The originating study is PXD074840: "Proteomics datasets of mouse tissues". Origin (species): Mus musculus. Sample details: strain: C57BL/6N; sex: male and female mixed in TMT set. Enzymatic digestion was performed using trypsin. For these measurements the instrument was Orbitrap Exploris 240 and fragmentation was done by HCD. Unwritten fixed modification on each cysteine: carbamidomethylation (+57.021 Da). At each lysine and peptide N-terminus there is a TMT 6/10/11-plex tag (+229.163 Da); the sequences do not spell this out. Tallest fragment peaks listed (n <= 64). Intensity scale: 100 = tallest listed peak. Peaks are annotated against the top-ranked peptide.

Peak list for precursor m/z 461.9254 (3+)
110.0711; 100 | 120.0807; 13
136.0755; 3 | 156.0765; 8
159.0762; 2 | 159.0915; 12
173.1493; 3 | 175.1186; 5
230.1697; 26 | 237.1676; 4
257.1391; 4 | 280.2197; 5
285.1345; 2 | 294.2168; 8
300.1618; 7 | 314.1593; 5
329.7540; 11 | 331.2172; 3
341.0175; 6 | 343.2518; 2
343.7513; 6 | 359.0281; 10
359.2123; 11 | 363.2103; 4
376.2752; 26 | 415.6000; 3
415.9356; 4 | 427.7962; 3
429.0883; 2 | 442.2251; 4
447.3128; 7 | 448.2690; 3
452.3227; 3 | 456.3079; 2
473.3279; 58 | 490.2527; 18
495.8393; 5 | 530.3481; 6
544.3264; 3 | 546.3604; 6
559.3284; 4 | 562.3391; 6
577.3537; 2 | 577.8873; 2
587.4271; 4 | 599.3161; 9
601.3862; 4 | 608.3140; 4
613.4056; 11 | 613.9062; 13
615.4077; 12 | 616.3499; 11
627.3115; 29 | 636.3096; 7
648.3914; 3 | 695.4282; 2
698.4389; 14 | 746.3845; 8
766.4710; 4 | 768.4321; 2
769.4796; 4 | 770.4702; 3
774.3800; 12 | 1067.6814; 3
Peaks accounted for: 376.2752 = y1 +K, 473.3279 = y2 +P, 237.1676 = y2++, 359.2123 = b1 +E, 490.2527 = b2 +M, 627.3115 = b3 +H, 314.1593 = b3++, 774.3800 = b4 +F, 331.2172 = a1, 599.3161 = a3, 746.3845 = a4, 257.1391 = int(HF-CO), 285.1345 = int(HF), 110.0711 = imm(H), 120.0807 = imm(F), 230.1697 = tag ion
Best candidate: EMHFHPK [0.99]
Mods: only the fixed ones; Monoisotopic mass: 1382.7535 Da; Mass error: +0.6 ppm; Backbone bonds with an ion: 6 of 6; Precursor neutral mass: 1382.754 Da; Order taken from the database: none